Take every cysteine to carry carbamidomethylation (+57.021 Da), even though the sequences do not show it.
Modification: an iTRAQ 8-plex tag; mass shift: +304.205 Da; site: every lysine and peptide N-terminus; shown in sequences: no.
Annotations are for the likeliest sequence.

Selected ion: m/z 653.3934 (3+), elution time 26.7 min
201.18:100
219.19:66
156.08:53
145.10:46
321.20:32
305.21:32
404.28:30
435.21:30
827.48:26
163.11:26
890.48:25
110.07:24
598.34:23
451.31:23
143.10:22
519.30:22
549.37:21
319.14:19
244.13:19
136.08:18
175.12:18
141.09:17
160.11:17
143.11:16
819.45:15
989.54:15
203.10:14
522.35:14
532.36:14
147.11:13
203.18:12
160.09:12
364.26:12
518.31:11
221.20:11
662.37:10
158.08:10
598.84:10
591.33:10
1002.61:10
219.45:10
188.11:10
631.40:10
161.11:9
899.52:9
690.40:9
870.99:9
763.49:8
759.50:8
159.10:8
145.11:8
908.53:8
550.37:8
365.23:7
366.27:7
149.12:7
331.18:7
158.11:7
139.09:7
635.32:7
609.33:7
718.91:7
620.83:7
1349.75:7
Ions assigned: 451.31 is y1 +K, 522.35 is y2 +A, 763.49 is y5 +AGL, 404.28 is b1 +V, 519.30 is b2 +D, 598.34 is b5^2 +KED, 662.37 is b7^2 +AG, 718.91 is b8^2 +L, 989.54 is y7-H2O, 305.21 is tag ion
Likeliest peptide: VDKEDAGLAK, probable, 90%
Modifications: only the fixed ones
Chemical formula: C65[13C]21H148N21[15N]3O26
Monoisotopic mass: 1957.1612 Da
Mass error: -1.5 ppm
Share of listed intensity explained: 17%
Backbone bonds with an ion: 6 of 9
Source protein: Uncharacterized protein (C7M84_005057, A0A423TIS6)
Residues: 252-261
Residues whose order the peaks leave open: K3-D5, A6-G7

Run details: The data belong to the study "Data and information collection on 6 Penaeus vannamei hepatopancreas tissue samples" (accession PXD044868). Derived from Penaeus vannamei. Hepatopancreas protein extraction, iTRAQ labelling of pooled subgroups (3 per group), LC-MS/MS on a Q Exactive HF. Sample conditions: material: hepatopancreas; treatment: white spot syndrome virus infection; time: 12 h post infection. Proteins were subjected to digestion with trypsin. Spectra were acquired on Q Exactive HF.